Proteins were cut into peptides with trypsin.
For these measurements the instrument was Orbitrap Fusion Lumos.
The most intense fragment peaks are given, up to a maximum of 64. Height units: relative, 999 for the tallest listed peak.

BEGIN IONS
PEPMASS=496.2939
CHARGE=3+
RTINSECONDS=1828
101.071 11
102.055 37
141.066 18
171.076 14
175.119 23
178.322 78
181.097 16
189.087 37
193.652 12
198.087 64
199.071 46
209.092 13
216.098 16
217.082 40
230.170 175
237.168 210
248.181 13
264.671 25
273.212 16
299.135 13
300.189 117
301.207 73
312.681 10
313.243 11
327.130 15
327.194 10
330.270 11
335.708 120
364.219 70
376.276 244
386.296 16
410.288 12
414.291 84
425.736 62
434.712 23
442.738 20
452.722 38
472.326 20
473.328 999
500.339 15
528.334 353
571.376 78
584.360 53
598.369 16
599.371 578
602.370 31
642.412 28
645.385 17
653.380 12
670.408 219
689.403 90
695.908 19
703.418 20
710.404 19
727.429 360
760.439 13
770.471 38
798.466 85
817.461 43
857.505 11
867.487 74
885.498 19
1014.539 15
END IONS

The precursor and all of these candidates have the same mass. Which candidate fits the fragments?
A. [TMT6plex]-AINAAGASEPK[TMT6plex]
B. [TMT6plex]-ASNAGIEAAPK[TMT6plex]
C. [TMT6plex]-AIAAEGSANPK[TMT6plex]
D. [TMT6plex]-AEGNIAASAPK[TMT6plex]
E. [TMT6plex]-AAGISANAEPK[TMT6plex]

The answer is A, [TMT6plex]-AINAAGASEPK[TMT6plex]. b and y ion matches: 16 for A, 5 for B, 6 for C, 5 for D and 7 for E.

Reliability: 99%
Peak annotations: 473.328 is y2; 599.371 is b4; 727.429 is b6; 528.334 is b3; 376.276 is y1; 670.408 is b5; 237.168 is y2²⁺; 230.170 is tag ion; 689.403 is y4; 798.466 is b7; 414.291 is b2; 571.376 is a4; 867.487 is b8-H2O; 301.207 is b1; 198.087 is internal GAS-H2O; 584.360 is y3-H2O; 199.071 is internal SE-H2O; 817.461 is y6; 217.082 is internal SE; 770.471 is a7; 102.055 is Imm-E; 189.087 is internal SE-CO; 602.370 is y3; 642.412 is a5; 710.404 is b6-NH3; 885.498 is b8; 216.098 is internal GAS; 273.212 is a1; 386.296 is a2; 500.339 is a3; 1014.539 is b9; 760.439 is y5; 653.380 is b5-NH3; 857.505 is a8